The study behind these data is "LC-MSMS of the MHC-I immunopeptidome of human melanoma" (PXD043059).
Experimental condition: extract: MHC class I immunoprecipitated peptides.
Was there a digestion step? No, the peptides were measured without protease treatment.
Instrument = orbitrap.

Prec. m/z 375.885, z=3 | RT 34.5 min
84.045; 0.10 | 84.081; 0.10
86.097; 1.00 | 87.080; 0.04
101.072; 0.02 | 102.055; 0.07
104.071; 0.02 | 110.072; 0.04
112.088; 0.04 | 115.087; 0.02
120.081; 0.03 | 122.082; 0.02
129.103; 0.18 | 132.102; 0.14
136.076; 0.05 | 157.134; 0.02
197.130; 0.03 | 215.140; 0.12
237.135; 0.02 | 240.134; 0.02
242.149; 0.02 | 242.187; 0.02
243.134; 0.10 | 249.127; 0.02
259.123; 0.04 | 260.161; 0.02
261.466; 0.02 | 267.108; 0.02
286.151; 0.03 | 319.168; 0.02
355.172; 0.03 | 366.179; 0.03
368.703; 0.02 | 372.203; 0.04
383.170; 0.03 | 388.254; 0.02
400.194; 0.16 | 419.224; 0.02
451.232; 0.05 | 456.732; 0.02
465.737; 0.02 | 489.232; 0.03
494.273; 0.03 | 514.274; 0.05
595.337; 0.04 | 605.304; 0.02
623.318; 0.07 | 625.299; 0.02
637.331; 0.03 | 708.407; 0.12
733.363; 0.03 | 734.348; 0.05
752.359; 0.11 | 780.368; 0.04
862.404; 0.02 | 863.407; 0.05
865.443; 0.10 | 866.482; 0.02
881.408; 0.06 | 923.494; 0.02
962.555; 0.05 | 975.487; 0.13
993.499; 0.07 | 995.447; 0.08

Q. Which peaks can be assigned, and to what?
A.
y1: 132.102
y2: 260.161
y3: 388.254
b2: 286.151
b3: 400.194
b4^2+: 249.127
b5: 625.299
b7: 866.482
y2-H2O: 242.149
y2-NH3: 243.134
b3-NH3: 383.170
a3: 372.203
imm(E-H2O): 84.045
imm(K-NH3): 84.081
imm(L/I): 86.097
imm(Q): 101.072
imm(E): 102.055
imm(R-NH3): 112.088

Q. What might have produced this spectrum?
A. RENPQLKQI
Probability: 0.99
Not ruled out: -

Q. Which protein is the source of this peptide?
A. Protein OS-9 (OS9, Q13438), residues 564 to 572.

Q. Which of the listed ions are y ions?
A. y1, y2 and y3.